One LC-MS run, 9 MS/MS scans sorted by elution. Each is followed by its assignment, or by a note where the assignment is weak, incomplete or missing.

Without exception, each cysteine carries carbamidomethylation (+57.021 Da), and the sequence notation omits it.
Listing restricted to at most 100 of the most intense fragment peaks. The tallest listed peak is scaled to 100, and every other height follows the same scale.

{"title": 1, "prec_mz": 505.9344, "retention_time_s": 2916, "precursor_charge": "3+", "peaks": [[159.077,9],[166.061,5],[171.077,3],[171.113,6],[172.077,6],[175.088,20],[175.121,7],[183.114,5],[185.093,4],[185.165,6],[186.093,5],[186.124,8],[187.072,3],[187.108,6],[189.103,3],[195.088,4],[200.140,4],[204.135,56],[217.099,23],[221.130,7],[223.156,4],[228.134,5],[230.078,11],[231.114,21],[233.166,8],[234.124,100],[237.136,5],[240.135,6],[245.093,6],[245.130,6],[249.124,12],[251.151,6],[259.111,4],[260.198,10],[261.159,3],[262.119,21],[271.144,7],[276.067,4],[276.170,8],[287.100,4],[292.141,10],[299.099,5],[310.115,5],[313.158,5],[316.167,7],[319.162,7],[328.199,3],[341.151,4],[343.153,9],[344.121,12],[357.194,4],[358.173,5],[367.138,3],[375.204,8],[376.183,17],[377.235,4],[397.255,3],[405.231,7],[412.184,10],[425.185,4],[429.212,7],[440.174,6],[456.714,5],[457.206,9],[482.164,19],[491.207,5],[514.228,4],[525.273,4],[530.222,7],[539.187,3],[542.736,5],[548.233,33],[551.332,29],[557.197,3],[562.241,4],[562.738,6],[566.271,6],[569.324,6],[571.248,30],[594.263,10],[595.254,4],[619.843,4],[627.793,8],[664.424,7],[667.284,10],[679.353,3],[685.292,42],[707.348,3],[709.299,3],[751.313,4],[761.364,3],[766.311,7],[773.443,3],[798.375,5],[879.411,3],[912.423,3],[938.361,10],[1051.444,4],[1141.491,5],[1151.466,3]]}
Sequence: EFTTDEKLPGHIK at M+1
Match confidence: 0.75
Could also be: something else - 0.25
Labelled peaks: 249.124 is a2, 259.111 is b2-18, 260.198 is y2, 276.170 is y5(2+), 397.255 is y3, 551.332 is y5, 569.324 is y10(2+), 619.843 is y11(2+)

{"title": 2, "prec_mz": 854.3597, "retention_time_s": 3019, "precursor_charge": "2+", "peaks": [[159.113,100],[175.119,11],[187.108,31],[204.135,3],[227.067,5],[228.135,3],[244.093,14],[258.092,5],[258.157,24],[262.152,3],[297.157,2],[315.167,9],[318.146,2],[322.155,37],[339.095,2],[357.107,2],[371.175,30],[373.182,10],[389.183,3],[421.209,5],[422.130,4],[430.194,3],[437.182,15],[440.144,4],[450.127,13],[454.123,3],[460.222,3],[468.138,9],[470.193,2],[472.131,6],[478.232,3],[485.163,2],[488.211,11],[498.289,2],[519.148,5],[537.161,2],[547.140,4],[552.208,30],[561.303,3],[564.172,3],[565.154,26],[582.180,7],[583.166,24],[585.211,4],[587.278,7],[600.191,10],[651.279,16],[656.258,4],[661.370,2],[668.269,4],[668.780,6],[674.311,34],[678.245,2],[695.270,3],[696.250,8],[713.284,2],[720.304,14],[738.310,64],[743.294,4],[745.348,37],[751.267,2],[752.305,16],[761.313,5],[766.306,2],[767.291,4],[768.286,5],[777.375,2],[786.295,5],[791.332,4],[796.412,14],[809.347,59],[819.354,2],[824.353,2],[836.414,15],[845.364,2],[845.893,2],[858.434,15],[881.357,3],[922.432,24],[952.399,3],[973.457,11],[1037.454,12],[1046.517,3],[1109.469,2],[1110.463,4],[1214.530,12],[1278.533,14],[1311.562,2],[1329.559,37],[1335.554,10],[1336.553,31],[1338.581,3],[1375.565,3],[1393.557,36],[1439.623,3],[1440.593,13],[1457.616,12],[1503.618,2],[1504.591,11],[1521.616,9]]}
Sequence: SVQDN[Ammonia-loss]GSDLASVDDM[Oxidation]R
Match confidence: 0.70
Could also be: something else - 0.30
Labelled peaks: 159.113 is a2, 175.119 is y1, 187.108 is b2, 228.135 is int(VQ), 244.093 is int(QD), 258.157 is y2-64, 297.157 is b3-18, 315.167 is b3, 322.155 is y2, 357.107 is int(DN[Ammonia-loss]GS), 373.182 is y3-64, 430.194 is b4, 437.182 is y3, 488.211 is y4-64, 552.208 is y4, 587.278 is y5-64, 651.279 is y5, 674.311 is y6-64, 720.304 is y6-18, 738.310 is y6, 745.348 is y7-64, 752.305 is y14-18(2+), 761.313 is y14(2+), 768.286 is b8-18, 786.295 is b8, 791.332 is y7-18, 809.347 is y7, 845.364 is precursor-18(2+), 858.434 is y8-64, 881.357 is b9-18, 922.432 is y8, 952.399 is b10-18, 973.457 is y9-64, 1037.454 is y9, 1214.530 is y12-64, 1278.533 is y12, 1329.559 is y13-64, 1393.557 is y13, 1457.616 is y14-64, 1503.618 is y14-18, 1504.591 is y14-17, 1521.616 is y14

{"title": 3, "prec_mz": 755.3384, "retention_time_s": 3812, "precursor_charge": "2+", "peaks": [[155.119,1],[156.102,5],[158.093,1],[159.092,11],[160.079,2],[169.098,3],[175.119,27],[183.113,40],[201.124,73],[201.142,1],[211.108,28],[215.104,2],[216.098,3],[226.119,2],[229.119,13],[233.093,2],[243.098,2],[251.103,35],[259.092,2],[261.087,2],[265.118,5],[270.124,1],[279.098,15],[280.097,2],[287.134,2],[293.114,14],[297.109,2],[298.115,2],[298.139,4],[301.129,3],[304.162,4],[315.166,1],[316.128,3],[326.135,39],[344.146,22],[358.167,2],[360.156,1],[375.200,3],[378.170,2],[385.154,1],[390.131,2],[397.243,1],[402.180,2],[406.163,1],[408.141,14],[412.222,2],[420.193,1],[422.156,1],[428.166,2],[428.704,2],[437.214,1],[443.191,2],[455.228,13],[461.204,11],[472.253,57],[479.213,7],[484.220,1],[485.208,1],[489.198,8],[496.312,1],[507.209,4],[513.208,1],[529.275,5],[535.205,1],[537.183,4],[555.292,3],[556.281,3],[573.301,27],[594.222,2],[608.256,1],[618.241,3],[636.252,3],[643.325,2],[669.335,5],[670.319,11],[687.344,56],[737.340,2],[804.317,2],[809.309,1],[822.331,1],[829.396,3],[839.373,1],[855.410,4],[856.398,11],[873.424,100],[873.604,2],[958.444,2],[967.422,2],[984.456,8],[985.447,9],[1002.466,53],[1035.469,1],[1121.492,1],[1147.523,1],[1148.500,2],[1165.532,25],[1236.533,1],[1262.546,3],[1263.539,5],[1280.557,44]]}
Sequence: EVDYEWNTPAER at M+1
Match confidence: 0.99
Labelled peaks: 158.093 is y1-17, 159.092 is W immonium, 169.098 is int(PA), 175.119 is y1, 201.124 is a2, 211.108 is b2-18, 215.104 is int(VD), 216.098 is int(NT), 229.119 is b2, 251.103 is int(DY-28), 265.118 is int(YE-28), 279.098 is int(DY), 287.134 is y2-17, 293.114 is int(YE), 298.139 is int(PAE), 301.129 is int(WN), 304.162 is y2, 316.128 is int(EW), 326.135 is b3-18, 344.146 is b3, 375.200 is y3, 378.170 is int(VDY), 390.131 is int(DYE-18), 402.180 is int(WNT), 408.141 is int(DYE), 428.704 is y7-17(2+), 437.214 is y7(2+), 455.228 is y4-17, 472.253 is y4, 479.213 is a4, 489.198 is b4-18, 507.209 is b4, 555.292 is y5-18, 573.301 is y5, 594.222 is int(DYEW), 608.256 is a5, 618.241 is b5-18, 636.252 is b5, 669.335 is y6-18, 670.319 is y6-17, 687.344 is y6, 804.317 is b6-18, 822.331 is b6, 855.410 is y7-18, 856.398 is y7-17, 873.424 is y7, 984.456 is y8-18, 985.447 is y8-17, 1002.466 is y8, 1147.523 is y9-18, 1148.500 is y9-17, 1165.532 is y9, 1262.546 is y10-18, 1263.539 is y10-17, 1280.557 is y10

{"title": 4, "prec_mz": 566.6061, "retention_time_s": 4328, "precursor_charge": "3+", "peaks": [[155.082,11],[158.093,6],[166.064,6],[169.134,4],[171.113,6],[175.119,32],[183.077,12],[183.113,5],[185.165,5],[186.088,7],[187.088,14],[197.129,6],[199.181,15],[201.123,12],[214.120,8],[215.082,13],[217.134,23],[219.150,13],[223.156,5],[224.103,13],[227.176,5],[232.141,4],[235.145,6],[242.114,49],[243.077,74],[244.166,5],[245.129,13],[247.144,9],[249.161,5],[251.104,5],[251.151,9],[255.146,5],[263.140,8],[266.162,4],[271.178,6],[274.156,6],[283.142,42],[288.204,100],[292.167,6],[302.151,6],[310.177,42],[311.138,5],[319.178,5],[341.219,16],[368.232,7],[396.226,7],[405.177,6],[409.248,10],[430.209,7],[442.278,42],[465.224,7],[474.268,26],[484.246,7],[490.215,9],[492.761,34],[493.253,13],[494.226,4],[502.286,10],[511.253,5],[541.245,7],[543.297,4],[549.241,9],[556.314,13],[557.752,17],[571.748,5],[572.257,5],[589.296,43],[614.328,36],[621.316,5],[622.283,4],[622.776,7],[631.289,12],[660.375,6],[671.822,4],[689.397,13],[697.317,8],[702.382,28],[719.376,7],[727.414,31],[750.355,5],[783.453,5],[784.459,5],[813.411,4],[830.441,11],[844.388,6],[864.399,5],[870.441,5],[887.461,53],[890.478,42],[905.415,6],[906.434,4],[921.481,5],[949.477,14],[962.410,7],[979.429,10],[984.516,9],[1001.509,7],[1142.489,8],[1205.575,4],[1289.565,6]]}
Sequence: none found

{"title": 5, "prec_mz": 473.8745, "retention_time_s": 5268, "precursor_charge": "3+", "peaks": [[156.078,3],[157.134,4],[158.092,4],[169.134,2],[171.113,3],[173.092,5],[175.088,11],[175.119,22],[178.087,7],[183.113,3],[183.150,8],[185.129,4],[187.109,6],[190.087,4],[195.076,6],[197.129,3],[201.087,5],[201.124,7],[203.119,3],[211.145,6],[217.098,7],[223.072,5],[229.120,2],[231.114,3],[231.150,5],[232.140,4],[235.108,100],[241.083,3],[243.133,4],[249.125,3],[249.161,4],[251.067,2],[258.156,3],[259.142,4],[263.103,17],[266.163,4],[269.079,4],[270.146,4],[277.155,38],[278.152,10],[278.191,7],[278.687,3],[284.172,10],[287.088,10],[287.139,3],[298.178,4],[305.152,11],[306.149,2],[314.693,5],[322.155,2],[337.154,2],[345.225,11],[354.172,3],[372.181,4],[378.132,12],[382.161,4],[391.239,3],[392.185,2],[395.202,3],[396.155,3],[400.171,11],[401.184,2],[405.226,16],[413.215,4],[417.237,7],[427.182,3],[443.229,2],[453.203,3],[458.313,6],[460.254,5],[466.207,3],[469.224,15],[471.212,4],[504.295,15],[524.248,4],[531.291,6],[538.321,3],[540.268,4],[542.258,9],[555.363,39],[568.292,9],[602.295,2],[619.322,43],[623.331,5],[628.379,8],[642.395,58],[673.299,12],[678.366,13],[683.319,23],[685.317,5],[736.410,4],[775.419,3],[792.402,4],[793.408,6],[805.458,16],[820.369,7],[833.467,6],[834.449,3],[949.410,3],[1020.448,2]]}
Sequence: [Acetyl]-EDLAEFMEEHK
Match confidence: 0.30
Could also be: something else - 0.70
Labelled peaks: 266.163 is y2-18, 269.079 is b2-18, 284.172 is y2, 287.088 is b2, 337.154 is y5(2+), 372.181 is a3, 382.161 is b3-18, 395.202 is y3-18, 400.171 is b3, 413.215 is y3, 453.203 is b4-18, 466.207 is y7-18(2+), 471.212 is b4, 524.248 is y4-18, 542.258 is y4, 673.299 is y5, 820.369 is y6, 949.410 is y7, 1020.448 is y8

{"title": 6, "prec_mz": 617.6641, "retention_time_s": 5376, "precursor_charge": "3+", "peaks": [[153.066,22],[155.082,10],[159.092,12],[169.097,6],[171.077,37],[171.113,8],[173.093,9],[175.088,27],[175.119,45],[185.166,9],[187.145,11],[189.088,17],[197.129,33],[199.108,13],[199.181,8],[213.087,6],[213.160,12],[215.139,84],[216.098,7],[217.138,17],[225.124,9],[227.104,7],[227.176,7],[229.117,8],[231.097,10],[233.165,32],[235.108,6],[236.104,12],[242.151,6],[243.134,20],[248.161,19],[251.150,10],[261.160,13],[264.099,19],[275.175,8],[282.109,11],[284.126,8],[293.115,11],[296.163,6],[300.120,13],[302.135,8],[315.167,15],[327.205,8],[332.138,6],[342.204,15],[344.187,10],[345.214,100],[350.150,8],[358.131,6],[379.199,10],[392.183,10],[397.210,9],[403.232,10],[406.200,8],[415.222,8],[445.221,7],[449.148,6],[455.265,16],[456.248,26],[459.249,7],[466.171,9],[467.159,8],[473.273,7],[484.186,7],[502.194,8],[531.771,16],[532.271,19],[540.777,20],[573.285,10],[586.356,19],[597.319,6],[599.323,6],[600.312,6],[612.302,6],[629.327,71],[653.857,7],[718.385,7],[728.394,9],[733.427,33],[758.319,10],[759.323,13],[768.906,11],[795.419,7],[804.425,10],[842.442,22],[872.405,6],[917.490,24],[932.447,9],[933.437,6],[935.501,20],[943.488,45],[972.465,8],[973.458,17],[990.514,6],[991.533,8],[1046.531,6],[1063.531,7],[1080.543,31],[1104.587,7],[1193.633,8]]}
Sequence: ELATELLHTNVPEIDR at M+1
Match confidence: 0.99
Labelled peaks: 175.119 is y1, 215.139 is a2, 225.124 is b2-18, 243.134 is b2, 284.126 is int(ATE-18), 296.163 is b3-18, 302.135 is int(ATE), 315.167 is y5(2+), 397.210 is b4-18, 403.232 is y3, 415.222 is b4, 531.771 is y9-18(2+), 532.271 is y4, 540.777 is y9(2+), 597.319 is y10(2+), 612.302 is y5-17, 629.327 is y5, 653.857 is y11(2+), 718.385 is y12(2+), 728.394 is y6, 768.906 is y13(2+), 795.419 is y14-18(2+), 804.425 is y14(2+), 842.442 is y7, 943.488 is y8, 1063.531 is y9-17, 1080.543 is y9, 1193.633 is y10

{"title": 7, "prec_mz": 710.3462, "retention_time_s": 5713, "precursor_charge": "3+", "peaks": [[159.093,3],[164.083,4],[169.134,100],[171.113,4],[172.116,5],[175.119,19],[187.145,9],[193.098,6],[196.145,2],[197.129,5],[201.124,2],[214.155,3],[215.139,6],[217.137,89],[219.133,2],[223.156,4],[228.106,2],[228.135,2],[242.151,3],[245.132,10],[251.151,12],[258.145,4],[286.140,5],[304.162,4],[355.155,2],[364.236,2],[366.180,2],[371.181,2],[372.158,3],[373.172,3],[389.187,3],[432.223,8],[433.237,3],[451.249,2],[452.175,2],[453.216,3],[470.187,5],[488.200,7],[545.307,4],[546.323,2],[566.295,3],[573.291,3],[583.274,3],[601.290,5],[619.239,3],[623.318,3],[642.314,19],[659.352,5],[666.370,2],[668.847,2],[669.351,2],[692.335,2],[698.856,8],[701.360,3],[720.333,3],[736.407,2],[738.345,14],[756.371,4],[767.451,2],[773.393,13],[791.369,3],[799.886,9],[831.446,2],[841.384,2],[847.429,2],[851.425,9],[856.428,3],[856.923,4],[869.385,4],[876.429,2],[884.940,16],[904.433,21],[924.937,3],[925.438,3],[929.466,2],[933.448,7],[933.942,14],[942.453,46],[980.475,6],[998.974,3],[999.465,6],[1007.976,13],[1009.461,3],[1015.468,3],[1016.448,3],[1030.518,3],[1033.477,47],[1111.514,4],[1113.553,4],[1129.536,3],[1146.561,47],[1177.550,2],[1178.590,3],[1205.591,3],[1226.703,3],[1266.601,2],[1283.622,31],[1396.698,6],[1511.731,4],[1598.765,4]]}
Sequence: IMN[Deamidated]GLSDLHLEMNNLQER at M+1
Match confidence: 0.90
Labelled peaks: 171.113 is int(GL), 175.119 is y1, 201.124 is int(LS), 214.155 is int(LQ-28), 217.137 is a2, 223.156 is int(LH-28), 228.135 is int(NL), 242.151 is int(LQ), 245.132 is b2, 251.151 is int(LH), 258.145 is int(GLS), 286.140 is int(N[Deamidated]GL), 304.162 is y2, 364.236 is int(LHL), 366.180 is int(DLH), 373.172 is int(N[Deamidated]GLS), 432.223 is y3, 545.307 is y4, 642.314 is y10(2+), 659.352 is y5, 698.856 is y11(2+), 756.371 is y12(2+), 773.393 is y6, 791.369 is y13-17(2+), 799.886 is y13(2+), 847.429 is y14-18(2+), 856.428 is y14(2+), 856.923 is y14(2+) isotope, 876.429 is y15-17(2+), 884.940 is y15(2+), 904.433 is y7, 933.448 is y16-18(2+), 933.942 is y16-17(2+), 942.453 is y16(2+), 998.974 is y17-18(2+), 999.465 is y17-17(2+), 1007.976 is y17(2+), 1015.468 is y8-18, 1016.448 is y8-17, 1033.477 is y8, 1129.536 is y9-17, 1146.561 is y9, 1266.601 is y10-17, 1283.622 is y10, 1396.698 is y11, 1511.731 is y12, 1598.765 is y13

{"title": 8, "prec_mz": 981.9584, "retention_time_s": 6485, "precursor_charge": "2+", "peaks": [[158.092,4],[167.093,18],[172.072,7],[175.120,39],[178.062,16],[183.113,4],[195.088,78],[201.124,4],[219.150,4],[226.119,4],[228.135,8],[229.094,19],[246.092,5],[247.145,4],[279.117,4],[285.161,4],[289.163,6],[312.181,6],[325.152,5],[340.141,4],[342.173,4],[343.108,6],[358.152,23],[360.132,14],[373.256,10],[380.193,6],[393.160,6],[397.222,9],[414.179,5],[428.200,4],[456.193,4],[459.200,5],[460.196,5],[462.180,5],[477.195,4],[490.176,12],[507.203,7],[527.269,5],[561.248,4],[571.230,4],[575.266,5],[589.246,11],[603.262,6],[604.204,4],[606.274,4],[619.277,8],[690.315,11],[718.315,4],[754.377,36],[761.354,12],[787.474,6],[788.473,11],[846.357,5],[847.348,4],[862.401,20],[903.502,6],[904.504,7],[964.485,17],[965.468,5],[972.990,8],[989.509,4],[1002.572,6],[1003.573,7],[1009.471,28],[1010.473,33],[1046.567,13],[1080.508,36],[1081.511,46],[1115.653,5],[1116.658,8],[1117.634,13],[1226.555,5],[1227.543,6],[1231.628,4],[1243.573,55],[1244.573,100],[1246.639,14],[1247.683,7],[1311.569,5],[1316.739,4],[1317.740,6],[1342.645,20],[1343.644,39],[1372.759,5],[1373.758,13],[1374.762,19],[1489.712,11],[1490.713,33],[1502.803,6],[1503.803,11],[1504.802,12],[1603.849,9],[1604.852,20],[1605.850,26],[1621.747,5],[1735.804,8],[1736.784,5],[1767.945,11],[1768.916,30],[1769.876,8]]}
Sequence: INGGMFVYAFTAACFHR at M+1
Match confidence: 0.80
Could also be: IN[Deamidated]GGMFVYAFTAACFHR - 0.10
The extra dalton could be deamidation or an isotope peak.
Labelled peaks for the first candidate: 158.092 is y1-17, 175.120 is y1, 228.135 is b2, 229.094 is int(NGG), 246.092 is int(GGM), 312.181 is y2, 325.152 is b4-17, 393.160 is int(GGMF), 456.193 is b5-17, 603.262 is b6-17, 619.277 is y4, 690.315 is y5, 761.354 is y6, 862.401 is y7, 1009.471 is y8, 1010.473 is y8 isotope, 1080.508 is y9, 1081.511 is y9 isotope, 1226.555 is y10-17, 1243.573 is y10, 1244.573 is y10 isotope, 1342.645 is y11, 1343.644 is b13, 1489.712 is y12, 1490.713 is y12 isotope

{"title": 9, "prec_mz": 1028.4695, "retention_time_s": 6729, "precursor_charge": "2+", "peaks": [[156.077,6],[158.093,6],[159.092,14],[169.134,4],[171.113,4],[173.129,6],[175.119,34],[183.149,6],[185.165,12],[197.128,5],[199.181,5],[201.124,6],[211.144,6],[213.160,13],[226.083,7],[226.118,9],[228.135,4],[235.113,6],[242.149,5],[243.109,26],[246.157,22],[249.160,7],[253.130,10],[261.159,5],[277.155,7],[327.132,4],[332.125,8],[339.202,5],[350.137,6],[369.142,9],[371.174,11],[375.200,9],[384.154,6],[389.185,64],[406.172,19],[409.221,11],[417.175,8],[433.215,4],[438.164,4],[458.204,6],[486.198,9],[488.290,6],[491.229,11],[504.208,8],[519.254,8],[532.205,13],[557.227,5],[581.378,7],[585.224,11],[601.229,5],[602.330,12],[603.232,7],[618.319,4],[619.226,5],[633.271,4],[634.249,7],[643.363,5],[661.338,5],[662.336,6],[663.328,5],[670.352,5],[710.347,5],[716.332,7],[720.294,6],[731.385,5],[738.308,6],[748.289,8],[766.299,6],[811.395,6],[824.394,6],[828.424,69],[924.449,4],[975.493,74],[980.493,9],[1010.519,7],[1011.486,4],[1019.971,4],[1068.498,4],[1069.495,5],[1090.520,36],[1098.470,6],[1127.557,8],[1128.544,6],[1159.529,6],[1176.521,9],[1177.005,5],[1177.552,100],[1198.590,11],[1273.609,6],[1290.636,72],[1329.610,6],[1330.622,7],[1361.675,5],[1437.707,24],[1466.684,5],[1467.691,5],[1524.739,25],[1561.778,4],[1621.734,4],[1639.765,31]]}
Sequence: YD[Dehydrated]GVDSFLSDFPENLEAR
Match confidence: 0.85
Could also be: something else - 0.15
Labelled peaks: 158.093 is y1-17, 173.129 is int(LS-28), 175.119 is y1, 201.124 is int(LS), 228.135 is int(NL), 246.157 is y2, 261.159 is int(FL), 332.125 is int(DSF-18), 350.137 is int(DSF), 369.142 is int(D[Dehydrated]GVD), 375.200 is y3, 389.185 is a4, 417.175 is b4, 504.208 is a5, 532.205 is b5, 601.229 is b6-18, 602.330 is y5, 710.347 is y12-18(2+), 738.308 is a7, 748.289 is b7-18, 766.299 is b7, 811.395 is y7-17, 828.424 is y7, 975.493 is y8, 1090.520 is y9, 1177.552 is y10, 1273.609 is y11-17, 1290.636 is y11, 1437.707 is y12, 1524.739 is y13, 1639.765 is y14

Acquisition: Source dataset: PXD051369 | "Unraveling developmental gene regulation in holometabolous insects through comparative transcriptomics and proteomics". The biological material was derived from Bombyx mori. Sample details: material: whole animal; time: pupa, day 3 post-pupation; stage: pupa. Digest: trypsin. Measured on Orbitrap Exploris 480 (HCD).